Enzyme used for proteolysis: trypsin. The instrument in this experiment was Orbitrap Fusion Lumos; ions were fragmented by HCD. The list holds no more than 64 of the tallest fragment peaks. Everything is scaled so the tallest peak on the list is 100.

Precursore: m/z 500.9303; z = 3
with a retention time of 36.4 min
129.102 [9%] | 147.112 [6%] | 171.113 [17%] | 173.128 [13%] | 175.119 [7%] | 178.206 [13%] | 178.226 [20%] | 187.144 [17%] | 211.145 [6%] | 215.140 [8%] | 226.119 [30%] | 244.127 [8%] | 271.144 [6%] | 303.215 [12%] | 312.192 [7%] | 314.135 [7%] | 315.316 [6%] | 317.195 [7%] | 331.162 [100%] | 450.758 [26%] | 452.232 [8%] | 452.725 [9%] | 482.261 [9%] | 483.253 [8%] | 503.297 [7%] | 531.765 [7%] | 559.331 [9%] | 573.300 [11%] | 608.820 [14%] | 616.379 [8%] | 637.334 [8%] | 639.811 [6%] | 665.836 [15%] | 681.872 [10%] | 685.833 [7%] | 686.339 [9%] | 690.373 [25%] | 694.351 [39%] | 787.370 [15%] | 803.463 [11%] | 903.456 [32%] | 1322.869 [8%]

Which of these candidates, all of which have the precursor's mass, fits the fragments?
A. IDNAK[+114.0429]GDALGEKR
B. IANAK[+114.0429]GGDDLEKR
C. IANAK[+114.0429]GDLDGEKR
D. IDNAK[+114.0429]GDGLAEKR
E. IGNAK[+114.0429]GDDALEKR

E (IGNAK[+114.0429]GDDALEKR).

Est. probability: 99%
Marked peaks: 171.11 -> b2 | 175.12 -> y1 | 303.22 -> y2 | 452.23 -> y8++ | 573.30 -> y9++ | 608.82 -> y10++ | 616.38 -> y5 | 665.84 -> y11++ | 685.83 -> y12-NH3++ | 686.34 -> y12-NH3++ iso1 | 694.35 -> y12++ | 903.46 -> y8